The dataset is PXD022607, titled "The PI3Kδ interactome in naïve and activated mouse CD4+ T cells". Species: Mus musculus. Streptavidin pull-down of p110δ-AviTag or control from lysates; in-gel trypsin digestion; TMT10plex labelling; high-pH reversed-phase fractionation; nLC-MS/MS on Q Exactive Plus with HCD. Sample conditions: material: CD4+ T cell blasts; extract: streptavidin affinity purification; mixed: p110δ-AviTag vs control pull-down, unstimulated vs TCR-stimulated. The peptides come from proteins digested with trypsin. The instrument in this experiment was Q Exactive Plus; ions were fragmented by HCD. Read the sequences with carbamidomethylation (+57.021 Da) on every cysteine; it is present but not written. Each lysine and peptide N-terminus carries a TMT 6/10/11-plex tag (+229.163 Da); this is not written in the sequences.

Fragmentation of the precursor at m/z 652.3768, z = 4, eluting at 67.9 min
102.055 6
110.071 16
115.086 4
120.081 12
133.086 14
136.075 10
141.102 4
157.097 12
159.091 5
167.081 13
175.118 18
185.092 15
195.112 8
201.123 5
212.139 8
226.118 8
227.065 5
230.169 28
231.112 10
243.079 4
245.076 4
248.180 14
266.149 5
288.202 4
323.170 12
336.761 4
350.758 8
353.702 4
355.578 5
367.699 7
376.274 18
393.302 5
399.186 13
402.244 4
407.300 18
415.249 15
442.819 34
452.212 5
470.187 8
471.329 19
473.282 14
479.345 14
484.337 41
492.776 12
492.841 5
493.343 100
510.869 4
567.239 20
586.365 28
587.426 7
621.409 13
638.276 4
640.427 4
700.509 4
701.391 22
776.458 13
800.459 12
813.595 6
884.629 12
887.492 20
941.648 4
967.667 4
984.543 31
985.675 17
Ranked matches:
1. KILATPPQEDAPSVDIANIR (confidence 99%)
PTMs: only the fixed ones; Precursor mass error: -2.5 ppm; Intensity explained: 72%; Backbone bonds with an ion: 15 of 19; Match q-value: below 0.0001; Source protein: Transketolase (Tkt, P40142); Location: 283-302; Species: Mus musculus
Assignments: immonium E 102.055 | PS-CO internal 157.097 | PS-H2O internal 167.081 | y1 175.118 | PS internal 185.092 | PP internal 195.112 | PQ internal 226.118 | ED-H2O internal 227.065 | cleaved tag 230.169 | ED internal 245.076 | y2 288.202 | PPQ internal 323.170 | b2^2+ 350.758 | PSVD internal 399.186 | y3 402.244 | b3^2+ 407.300 | b4^2+ 442.819 | PPQE internal 452.212 | PQED internal 470.187 | y4 473.282 | b5-H2O^2+ 484.337 | y9^2+ 492.776 | b5^2+ 493.343 | PPQED internal 567.239 | y5 586.365 | b1 587.426 | PPQEDA internal 638.276 | b2 700.509 | y6 701.391 | b10^2+ 776.458 | y7 800.459 | b3 813.595 | b4 884.629 | y8 887.492 | b5-H2O 967.667 | y9 984.543 | b5 985.675